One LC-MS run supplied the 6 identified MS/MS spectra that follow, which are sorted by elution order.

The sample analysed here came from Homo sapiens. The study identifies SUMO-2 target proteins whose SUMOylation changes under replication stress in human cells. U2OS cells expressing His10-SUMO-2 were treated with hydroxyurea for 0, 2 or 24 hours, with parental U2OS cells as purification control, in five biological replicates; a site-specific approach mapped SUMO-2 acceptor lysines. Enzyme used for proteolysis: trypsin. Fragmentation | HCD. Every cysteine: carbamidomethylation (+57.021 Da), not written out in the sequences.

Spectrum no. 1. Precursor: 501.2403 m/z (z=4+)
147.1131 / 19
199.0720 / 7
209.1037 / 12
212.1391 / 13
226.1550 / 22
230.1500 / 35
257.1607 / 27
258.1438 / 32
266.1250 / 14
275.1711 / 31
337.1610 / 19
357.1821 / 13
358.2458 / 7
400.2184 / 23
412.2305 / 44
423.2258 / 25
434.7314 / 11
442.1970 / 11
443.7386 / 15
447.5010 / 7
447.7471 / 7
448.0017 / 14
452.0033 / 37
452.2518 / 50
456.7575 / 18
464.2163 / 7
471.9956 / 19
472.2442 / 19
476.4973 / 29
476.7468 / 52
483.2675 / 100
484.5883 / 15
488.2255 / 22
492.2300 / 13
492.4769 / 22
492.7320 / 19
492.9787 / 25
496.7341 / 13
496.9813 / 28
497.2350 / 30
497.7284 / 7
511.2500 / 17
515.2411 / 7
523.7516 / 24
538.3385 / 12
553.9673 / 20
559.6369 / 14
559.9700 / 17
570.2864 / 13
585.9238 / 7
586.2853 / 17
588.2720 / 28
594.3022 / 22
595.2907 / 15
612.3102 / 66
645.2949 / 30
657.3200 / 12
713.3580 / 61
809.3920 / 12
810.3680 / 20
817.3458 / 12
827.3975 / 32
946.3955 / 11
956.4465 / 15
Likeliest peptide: TKKPTQDSCENTEAHQK
Conf.: firm
Chemical formula: C80H132N26O32S | Theoretical neutral mass: 2000.9222 Da | Neutral mass: 2000.932 Da | Order taken from the database: T1-K2, P4-D7
What each peak is:
  483.2675 y4
  612.3102 y5
  713.3580 y6
  412.2305 y3
  230.1500 b2
  258.1438 y2-NH3
  827.3975 y7
  275.1711 y2
  497.2350 parent-NH3++++ iso1
  645.2949 b11++
  588.2720 b10++
  496.9813 parent-NH3++++
  257.1607 y2-H2O
  523.7516 b9++
  400.2184 b7++
  226.1550 int(KP)
  594.3022 y5-H2O
  810.3680 y7-NH3
  147.1131 y1
  337.1610 int(AHQ)
  595.2907 y5-NH3
  956.4465 y8
  443.7386 b8++
  266.1250 int(HQ)
  212.1391 b2-H2O
  496.7341 parent-H2O++++
  357.1821 y6++
  538.3385 b5-H2O
  209.1037 int(AH)
  809.3920 y7-H2O
  434.7314 b8-H2O++
  442.1970 int(PTQD)
  464.2163 b12+++
  358.2458 b3
  515.2411 b9-NH3++

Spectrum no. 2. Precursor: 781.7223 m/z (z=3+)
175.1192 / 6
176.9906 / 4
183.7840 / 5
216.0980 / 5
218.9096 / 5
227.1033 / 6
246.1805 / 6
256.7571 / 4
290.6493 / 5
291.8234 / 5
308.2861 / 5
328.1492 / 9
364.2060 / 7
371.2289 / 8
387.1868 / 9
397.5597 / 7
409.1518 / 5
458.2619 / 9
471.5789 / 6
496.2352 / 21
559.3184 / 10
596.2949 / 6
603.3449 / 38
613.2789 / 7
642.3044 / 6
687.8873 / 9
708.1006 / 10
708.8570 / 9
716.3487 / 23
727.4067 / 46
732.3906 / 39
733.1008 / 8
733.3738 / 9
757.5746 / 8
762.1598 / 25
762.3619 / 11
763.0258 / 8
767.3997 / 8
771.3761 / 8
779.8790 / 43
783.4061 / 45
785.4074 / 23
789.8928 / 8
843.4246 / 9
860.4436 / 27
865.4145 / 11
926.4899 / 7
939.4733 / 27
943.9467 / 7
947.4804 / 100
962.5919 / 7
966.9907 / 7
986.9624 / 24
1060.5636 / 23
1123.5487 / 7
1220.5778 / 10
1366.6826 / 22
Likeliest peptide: VKTEPETPGPSCLSQEGQTAVK
Conf.: good
Chemical formula: C98H163N27O37S | Theoretical neutral mass: 2342.1424 Da | Neutral mass: 2342.145 Da | Order taken from the database: V1-E4, P5-T7, P8-G9, P10-S11, G17-A20, V21-K22
What each peak is:
  947.4804 y9
  779.8790 y15++
  732.3906 y7
  603.3449 y6
  939.4733 b9
  860.4436 y8
  785.4074 b7
  1060.5636 y10
  865.4145 b8-NH3
  1220.5778 y11
  328.1492 int(TEP)
  843.4246 y8-NH3
  458.2619 b4
  771.3761 y15-NH3++
  767.3997 b7-H2O
  1123.5487 b11
  642.3044 b12++
  246.1805 y2
  227.1033 int(EP)
  216.0980 int(SQ)

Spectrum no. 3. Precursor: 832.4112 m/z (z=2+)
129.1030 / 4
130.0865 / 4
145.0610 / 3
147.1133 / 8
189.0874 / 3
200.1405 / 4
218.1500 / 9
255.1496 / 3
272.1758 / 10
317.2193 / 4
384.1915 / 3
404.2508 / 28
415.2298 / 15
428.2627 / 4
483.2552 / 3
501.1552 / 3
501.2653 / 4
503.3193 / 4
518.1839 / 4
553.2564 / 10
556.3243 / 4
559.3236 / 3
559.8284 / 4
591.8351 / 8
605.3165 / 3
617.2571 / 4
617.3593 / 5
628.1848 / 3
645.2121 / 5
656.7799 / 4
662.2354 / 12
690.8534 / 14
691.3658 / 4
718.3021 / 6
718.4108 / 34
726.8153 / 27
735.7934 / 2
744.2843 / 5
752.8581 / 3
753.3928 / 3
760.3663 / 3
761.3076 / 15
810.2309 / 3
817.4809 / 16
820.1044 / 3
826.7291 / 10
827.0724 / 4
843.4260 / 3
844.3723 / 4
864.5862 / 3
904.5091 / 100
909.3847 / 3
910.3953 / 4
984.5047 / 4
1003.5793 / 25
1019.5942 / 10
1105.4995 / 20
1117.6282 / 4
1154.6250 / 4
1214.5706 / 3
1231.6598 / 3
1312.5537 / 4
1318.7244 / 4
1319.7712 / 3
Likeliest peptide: [Acetyl]-TSSDNNVSVTNVSVAK
Conf.: firm
Chemical formula: C67H114N20O29 | Theoretical neutral mass: 1662.8061 Da | Neutral mass: 1662.808 Da | Order taken from the database: T1-D4
What each peak is:
  904.5091 y9
  718.4108 y7
  404.2508 y4
  1003.5793 y10
  817.4809 y8
  218.1500 y2
  147.1133 y1
  617.3593 y6
  1117.6282 y11
  130.0865 y1-NH3
  317.2193 y3
  129.1030 y1-H2O
  200.1405 y2-H2O
  503.3193 y5
  1231.6598 y12

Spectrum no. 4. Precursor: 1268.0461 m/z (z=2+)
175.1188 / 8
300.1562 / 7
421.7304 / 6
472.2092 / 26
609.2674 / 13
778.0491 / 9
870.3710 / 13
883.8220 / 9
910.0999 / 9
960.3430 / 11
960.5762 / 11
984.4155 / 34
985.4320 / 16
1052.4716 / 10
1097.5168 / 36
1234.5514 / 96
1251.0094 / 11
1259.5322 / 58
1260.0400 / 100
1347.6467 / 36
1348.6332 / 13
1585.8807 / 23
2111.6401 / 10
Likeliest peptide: [Acetyl]-MEEGNNNEEVIHLNNFHCHR
Conf.: firm
Chemical formula: C104H155N35O36S2 | Theoretical neutral mass: 2534.0815 Da | Neutral mass: 2534.078 Da | Order taken from the database: M1-E3, G4-E8, E9-V10, N15-F16, C18-H19
What each peak is:
  1260.0400 parent-NH3++ iso1
  1234.5514 y9
  1259.5322 parent-NH3++
  1097.5168 y8
  1347.6467 y10
  984.4155 y7
  472.2092 y3
  870.3710 y6
  609.2674 y4
  960.3430 b8
  1052.4716 y17++
  175.1188 y1

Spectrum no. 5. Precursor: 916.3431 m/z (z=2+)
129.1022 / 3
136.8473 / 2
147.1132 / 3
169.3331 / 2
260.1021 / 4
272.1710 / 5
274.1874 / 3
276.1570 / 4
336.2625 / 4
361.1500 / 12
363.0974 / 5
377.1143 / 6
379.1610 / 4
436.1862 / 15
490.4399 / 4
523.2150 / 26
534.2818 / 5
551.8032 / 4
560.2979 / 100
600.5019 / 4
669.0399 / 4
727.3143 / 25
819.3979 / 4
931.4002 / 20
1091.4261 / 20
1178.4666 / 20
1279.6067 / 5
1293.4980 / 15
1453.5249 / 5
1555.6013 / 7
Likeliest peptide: [Carbamyl]-SFTCDSCGFGFSCEK
Conf.: firm
Chemical formula: C75H106N20O28S3 | Theoretical neutral mass: 1830.6648 Da | Neutral mass: 1830.672 Da | Order taken from the database: S1-T3, G8-F9, G10-F11
What each peak is:
  523.2150 y4
  727.3143 y6
  1178.4666 y10
  1091.4261 y9
  931.4002 y8
  1293.4980 y11
  436.1862 y3
  361.1500 b3-H2O
  377.1143 int(TCD)
  363.0974 int(CDS)
  1453.5249 y12
  260.1021 b2-H2O
  276.1570 y2
  379.1610 b3
  129.1022 y1-H2O
  147.1132 y1

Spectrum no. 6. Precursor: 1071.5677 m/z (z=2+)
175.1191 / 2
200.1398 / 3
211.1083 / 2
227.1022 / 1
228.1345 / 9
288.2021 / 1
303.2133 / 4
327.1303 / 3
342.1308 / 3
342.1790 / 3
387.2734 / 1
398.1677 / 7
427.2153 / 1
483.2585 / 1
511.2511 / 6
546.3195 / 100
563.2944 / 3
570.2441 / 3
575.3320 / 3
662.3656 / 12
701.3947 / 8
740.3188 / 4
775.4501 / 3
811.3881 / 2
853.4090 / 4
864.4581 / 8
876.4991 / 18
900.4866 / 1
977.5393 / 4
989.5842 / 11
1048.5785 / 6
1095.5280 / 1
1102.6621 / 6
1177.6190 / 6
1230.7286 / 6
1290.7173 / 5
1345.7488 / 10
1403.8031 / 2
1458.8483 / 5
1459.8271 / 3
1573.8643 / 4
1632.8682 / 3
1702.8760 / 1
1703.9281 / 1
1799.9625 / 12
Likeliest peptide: NLNPEDIDQLITISGMVIR selected as M+1
Conf.: good
Chemical formula: C92H157N25O31S | Theoretical neutral mass: 2140.1198 Da | Neutral mass: 2141.121 Da (M+1 peak) | Order taken from the database: N1-L2, P4-E5, G15-M16
What each peak is:
  876.4991 y8
  1799.9625 y16
  662.3656 y6
  989.5842 y9
  1345.7488 y12
  228.1345 b2
  1102.6621 y10
  1230.7286 y11
  1458.8483 y13
  1573.8643 y14
  342.1790 b3
  775.4501 y7
  342.1308 int(PED)
  575.3320 y5
  570.2441 int(PEDID)
  200.1398 a2
  211.1083 b2-NH3
  175.1191 y1
  387.2734 y3
  900.4866 y16++
  288.2021 y2